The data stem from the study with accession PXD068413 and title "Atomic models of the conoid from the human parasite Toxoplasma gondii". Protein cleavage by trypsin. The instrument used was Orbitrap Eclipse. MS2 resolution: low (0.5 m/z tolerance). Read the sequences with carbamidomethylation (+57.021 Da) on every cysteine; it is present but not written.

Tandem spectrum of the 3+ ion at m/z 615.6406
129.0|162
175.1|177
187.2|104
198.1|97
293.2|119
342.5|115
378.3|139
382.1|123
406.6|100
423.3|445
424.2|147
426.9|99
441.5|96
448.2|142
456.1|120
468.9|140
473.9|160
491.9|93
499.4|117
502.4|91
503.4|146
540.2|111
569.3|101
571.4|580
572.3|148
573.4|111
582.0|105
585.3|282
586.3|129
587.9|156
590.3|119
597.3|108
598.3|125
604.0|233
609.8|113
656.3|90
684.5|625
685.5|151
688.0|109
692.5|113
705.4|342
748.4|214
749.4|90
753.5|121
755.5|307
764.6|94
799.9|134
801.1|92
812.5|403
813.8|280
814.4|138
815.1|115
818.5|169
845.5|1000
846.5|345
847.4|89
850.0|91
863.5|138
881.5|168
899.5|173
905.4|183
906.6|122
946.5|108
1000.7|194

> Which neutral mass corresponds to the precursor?
1843.900 Da; that is (m/z − 1.00728) times 3.

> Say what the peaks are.
175.1: y1+
448.2: y3+
585.3: y4+
293.2: y4++
748.4: y5+
845.5: y6+
423.3: y6++
946.5: y7+
473.9: y7++
571.4: b5+
684.5: b6+
755.5: b7+
378.3: b7++
812.5: b8+
899.5: b9+
1000.7: b10+
881.5: b9-H2O+
441.5: b9-H2O++
609.8: precursor-H2O+++
572.3: b5+ isotope
586.3: y4+ isotope
685.5: b6+ isotope
749.4: y5+ isotope
846.5: y6+ isotope

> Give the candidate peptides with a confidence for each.
RVEADLAGSTPYHCLR 0.99

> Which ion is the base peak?
Peak at m/z 845.5, assigned y6+: the last 6 residues (PYHCLR), charge 1+.

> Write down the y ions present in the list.
y1, y3, y4, y5, y6 and y7.